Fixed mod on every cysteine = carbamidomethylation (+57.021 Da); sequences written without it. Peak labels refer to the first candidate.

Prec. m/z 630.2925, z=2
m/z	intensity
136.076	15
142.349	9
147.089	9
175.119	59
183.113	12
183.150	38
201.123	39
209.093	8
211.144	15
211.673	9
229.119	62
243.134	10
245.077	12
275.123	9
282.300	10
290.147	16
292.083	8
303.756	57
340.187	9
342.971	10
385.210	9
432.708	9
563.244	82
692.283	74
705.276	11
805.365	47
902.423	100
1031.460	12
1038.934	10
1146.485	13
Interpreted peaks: {"y1": 175.119, "int(PL-CO)": 183.150, "a2": 201.123, "int(PL)": 211.144, "b2": 229.119, "int(LE)": 243.134, "int(DE)": 245.077, "y2": 290.147, "int(EPL)": 340.187, "y5": 563.244, "y6": 692.283, "y7": 805.365, "y8": 902.423, "y9": 1031.460, "y10": 1146.485}
Peptide: IDEPLEGSEDR
Match confidence: confident
Lower-ranked matches: n/a
Formula: C51H82N14O23
Calculated mass: 1258.5677 Da
Precursor mass error: +2.2 ppm
Backbone bonds with an ion: 8 of 10
Neutral mass: 1258.570 Da
Order not fixed by the main ion series: G7-E9

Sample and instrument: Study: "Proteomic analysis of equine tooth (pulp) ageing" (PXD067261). The analysed material came from Equus caballus. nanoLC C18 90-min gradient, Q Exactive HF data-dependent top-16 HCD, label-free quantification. Experimental condition: material: dental pulp of cheek tooth; extract: guanidine hydrochloride extract. The digesting enzyme was trypsin. The instrument used was Q Exactive HF.